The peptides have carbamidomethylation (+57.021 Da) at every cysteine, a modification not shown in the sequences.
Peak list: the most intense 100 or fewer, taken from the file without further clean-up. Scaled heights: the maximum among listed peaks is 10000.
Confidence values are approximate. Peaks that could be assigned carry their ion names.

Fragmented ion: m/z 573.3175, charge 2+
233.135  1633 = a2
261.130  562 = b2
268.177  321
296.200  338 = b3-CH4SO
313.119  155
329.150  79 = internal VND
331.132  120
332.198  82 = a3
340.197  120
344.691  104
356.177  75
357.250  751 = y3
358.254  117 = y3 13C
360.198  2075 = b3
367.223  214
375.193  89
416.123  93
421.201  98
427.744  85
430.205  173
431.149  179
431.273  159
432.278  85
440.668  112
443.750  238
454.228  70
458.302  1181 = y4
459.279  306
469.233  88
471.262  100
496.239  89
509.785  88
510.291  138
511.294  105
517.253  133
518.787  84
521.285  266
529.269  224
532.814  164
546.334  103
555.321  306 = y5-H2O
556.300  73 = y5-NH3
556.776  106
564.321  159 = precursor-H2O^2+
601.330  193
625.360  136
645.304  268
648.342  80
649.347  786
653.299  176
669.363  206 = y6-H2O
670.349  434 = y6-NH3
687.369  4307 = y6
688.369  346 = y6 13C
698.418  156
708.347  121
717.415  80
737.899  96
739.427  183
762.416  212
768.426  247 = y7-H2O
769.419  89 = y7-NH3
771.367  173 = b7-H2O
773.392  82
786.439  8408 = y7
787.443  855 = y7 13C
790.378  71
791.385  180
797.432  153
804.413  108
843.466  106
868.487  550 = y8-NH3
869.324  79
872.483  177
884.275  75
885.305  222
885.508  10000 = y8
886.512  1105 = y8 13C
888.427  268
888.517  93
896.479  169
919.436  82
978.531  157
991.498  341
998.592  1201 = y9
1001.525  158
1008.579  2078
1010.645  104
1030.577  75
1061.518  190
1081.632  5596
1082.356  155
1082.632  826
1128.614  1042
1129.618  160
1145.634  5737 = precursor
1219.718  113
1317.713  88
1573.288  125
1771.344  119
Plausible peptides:
#1 M(+15.99)IVVNDTPIK (confidence 99%)
Theoretical neutral mass: 1144.6162 Da
Precursor mass error: +3.7 ppm
Cleavages seen: 6 of 9
Residues whose order the peaks leave open: N5-D6, P8-K10

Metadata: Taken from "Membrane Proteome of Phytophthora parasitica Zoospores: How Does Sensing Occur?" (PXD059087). Taxonomy: Phytophthora nicotianae. Peptides were produced with trypsin as the protease. Instrument of acquisition: timsTOF Pro.